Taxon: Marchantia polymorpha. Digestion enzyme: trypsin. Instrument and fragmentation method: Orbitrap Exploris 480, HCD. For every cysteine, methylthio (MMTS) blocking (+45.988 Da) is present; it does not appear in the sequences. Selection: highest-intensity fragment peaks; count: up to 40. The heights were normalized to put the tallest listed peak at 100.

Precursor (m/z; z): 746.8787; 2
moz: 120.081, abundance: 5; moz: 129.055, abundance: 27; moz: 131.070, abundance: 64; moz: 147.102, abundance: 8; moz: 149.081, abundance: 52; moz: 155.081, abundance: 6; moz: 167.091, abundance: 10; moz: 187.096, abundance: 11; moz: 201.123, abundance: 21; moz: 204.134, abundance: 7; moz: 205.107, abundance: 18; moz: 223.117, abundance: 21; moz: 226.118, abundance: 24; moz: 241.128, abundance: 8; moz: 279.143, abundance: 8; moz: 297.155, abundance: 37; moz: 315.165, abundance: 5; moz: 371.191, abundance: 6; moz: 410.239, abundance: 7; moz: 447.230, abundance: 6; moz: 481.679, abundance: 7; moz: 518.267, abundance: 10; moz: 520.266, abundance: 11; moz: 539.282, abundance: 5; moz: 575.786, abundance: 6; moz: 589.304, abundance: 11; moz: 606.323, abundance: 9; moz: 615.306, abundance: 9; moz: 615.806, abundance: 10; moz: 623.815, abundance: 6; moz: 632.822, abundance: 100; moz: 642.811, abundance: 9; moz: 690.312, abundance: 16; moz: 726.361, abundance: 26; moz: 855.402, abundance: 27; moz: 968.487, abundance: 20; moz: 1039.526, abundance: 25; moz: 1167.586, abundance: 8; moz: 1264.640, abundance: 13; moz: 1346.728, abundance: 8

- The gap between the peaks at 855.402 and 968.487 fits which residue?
  The residue matching the gap of 113.085 is leucine or isoleucine (L/I), residue mass 113.084.

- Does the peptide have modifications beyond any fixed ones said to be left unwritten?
  Nope.

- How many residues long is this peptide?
  It contains 14 residues.

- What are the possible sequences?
  DIPQAIEHAASQGR, probability 0.99

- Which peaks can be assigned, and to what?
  [(201.123, "a2"), (226.118, "int(PQ)"), (297.155, "int(PQA)"), (410.239, "int(IPQA)"), (447.230, "y4"), (518.267, "y5"), (520.266, "y10^2"), (539.282, "int(PQAIE)"), (575.786, "y11-NH3^2"), (589.304, "y6"), (623.815, "y12-H2O^2"), (632.822, "y12^2"), (726.361, "y7"), (855.402, "y8"), (968.487, "y9"), (1039.526, "y10"), (1167.586, "y11"), (1264.640, "y12")]